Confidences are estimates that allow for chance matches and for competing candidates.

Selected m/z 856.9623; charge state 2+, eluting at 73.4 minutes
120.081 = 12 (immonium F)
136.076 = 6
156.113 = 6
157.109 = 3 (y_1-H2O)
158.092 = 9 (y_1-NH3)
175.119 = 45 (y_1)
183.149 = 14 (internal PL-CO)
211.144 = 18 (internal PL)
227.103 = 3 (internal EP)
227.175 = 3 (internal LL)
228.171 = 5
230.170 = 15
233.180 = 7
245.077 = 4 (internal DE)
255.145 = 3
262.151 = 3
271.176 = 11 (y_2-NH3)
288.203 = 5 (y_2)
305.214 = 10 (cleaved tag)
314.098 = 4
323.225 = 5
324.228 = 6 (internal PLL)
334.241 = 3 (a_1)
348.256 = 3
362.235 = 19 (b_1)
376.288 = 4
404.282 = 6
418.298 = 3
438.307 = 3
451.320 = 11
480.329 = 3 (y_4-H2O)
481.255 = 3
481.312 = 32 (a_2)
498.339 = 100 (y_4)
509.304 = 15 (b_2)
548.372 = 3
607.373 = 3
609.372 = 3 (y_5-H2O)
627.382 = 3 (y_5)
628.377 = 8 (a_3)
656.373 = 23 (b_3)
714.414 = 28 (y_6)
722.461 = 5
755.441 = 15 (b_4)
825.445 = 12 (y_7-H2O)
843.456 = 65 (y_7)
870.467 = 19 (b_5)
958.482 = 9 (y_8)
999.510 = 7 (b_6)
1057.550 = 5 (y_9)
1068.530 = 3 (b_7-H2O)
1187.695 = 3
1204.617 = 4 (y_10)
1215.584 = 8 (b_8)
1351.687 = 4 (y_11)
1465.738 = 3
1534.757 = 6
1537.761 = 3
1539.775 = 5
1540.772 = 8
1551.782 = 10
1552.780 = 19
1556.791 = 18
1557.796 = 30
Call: (+304.21)-GFFVDESEPLLR (0.99)
Chemical formula: C73[13C]7H122N16[15N]2O23 | Precursor mass error: -0.3 ppm | Matched intensity: 72% | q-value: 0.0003 | From protein: Tumor necrosis factor receptor superfamily member 21 (Tnfrsf21, D3ZF92) | Order not fixed by the main ion series: P9-L10

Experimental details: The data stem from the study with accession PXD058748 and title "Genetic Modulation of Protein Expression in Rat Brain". The sample is from Rattus norvegicus. Sample conditions: material: whole brain. For digestion, trypsin was used. The measurements used Orbitrap Fusion as the mass spectrometer and HCD for fragmentation.